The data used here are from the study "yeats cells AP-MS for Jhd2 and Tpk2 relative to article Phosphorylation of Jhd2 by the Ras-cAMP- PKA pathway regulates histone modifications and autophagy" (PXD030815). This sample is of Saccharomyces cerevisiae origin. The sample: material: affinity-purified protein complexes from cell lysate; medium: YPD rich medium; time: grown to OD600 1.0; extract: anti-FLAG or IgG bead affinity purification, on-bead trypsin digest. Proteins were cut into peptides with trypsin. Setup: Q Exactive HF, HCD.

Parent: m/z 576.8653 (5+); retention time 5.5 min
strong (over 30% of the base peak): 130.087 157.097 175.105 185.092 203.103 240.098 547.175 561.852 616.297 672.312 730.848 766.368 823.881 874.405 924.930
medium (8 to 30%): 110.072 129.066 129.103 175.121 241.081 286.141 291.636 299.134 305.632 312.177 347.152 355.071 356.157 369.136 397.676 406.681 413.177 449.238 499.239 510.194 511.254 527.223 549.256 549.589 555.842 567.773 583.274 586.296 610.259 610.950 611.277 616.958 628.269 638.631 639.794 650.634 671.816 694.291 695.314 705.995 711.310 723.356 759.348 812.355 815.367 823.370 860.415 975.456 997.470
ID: PSNNNTTTTTTTDATQPHHHHHHHR
Match confidence: very strong
Formula: C117H174N46O41; Intensity explained: 64%; Bond coverage: 20 of 24; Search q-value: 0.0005; Source protein: Increased sodium tolerance protein 2 (IST2, P38250); Location: 879-903; Measured neutral mass: 2879.290 Da
Annotation:
110.07	imm(H)
157.10	a2
175.12	y1
185.09	b2
203.10	int. TT
299.13	b3
312.18	y2
413.18	b4
449.24	y3
499.24	y7²⁺
510.19	b5-NH3
511.25	y12³⁺
527.22	b5
549.59	y13³⁺
567.77	y8²⁺
583.27	y14³⁺
586.30	y4
610.26	b6-H2O
616.30	y9²⁺
616.96	y15³⁺
628.27	b6
650.63	y16³⁺
671.82	y10-NH3²⁺
672.31	y10-NH3²⁺ M+1
711.31	b7-H2O
723.36	y5
730.85	y11²⁺
766.37	y12²⁺
812.36	b8-H2O
815.37	y13-NH3²⁺
823.88	y13²⁺
860.42	y6
874.41	y14²⁺
924.93	y15²⁺
975.46	y16²⁺
997.47	y7